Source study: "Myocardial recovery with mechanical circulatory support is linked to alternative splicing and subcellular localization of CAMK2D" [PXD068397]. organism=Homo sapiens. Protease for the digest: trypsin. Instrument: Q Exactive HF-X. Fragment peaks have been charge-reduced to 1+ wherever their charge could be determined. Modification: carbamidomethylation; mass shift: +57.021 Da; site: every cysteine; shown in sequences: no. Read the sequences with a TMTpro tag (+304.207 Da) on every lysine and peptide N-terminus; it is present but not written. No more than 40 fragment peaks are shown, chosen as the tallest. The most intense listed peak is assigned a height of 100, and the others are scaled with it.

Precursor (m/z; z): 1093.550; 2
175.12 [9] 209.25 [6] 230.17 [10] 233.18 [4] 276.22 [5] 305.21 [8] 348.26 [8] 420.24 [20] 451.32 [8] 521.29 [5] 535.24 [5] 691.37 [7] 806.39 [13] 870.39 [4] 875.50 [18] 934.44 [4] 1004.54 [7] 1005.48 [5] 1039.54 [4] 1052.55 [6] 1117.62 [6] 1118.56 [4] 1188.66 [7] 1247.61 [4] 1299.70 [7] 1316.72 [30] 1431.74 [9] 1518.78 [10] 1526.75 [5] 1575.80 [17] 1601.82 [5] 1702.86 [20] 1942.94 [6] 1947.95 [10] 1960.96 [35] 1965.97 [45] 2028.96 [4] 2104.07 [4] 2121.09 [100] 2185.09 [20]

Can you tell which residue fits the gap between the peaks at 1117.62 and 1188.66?
Spacing 71.04 -> alanine (A), residue mass 71.04.

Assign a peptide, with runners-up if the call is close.
DTM[+15.9949]SDQALEALSASLGTR
Confidence: 99%

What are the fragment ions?
y13 1316.72, y17-CH4SO 1702.86, b1 420.24, y9 875.50, b5-CH4SO 806.39, y15 1518.78, y1 175.12, y14 1431.74, cleaved tag 305.21, y13-NH3 1299.70, y7 691.37, y10 1004.54, y12 1188.66, y11 1117.62, b2 521.29, b7-CH4SO 1005.48, y16-CH4SO 1601.82, b9-CH4SO 1247.61, b5 870.39, b6-CH4SO 934.44, b8-CH4SO 1118.56

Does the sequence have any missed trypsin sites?
It has none.

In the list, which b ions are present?
b1, b2 and b5.

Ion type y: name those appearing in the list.
y1, y7, y9, y10, y11, y12, y13, y14 and y15.

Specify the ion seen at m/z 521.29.
m/z 521.29 is identified as b2, representing the first 2 residues (DT), charge 1+.